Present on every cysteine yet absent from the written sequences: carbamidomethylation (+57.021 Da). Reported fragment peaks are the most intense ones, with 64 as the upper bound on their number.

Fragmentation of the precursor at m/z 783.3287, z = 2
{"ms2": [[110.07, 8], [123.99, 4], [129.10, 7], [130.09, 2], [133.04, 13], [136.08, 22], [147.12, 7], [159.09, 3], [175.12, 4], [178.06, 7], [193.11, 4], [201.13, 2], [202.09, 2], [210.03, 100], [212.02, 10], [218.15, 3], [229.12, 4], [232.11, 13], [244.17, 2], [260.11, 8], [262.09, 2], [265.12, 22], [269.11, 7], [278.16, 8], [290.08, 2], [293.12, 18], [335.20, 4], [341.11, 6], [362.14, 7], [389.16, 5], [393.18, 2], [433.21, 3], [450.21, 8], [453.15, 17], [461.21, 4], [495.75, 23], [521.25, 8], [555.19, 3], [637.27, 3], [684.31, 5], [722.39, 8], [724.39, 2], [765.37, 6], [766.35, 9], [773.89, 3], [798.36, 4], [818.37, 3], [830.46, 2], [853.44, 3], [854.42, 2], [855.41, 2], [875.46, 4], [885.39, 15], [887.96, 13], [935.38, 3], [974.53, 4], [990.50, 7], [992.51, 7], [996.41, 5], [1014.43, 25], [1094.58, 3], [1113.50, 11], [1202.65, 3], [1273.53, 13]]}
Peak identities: [(147.12, "y1"), (278.16, "y2"), (393.18, "y3"), (450.21, "y4"), (521.25, "y5"), (684.31, "y6"), (798.36, "y7"), (885.39, "y8"), (1014.43, "y9"), (1113.50, "y10"), (1273.53, "y11"), (637.27, "y11^2+"), (293.12, "b2"), (453.15, "b3"), (129.10, "y1-H2O"), (130.09, "y1-NH3"), (996.41, "y9-H2O"), (265.12, "a2"), (389.16, "internal-ECV"), (133.04, "Imm-C(cam)"), (136.08, "Imm-Y")]
Putative IDs:
#1 YECVESNYAGDMK 99%
PTMs: only the fixed ones
Calculated mass: 1564.6174 Da
Precursor mass error: +16.2 ppm
Intensity explained: 41%
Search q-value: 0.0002
Residues whose order the peaks leave open: Y1-E2

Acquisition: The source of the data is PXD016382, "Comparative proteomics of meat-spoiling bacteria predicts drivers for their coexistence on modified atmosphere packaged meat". Conditions of this sample: material: bacterial cells; medium: meat simulation medium; time: exponential growth phase. The digest was prepared with trypsin. The spectra come from Q Exactive HF-X, and fragmentation was by HCD.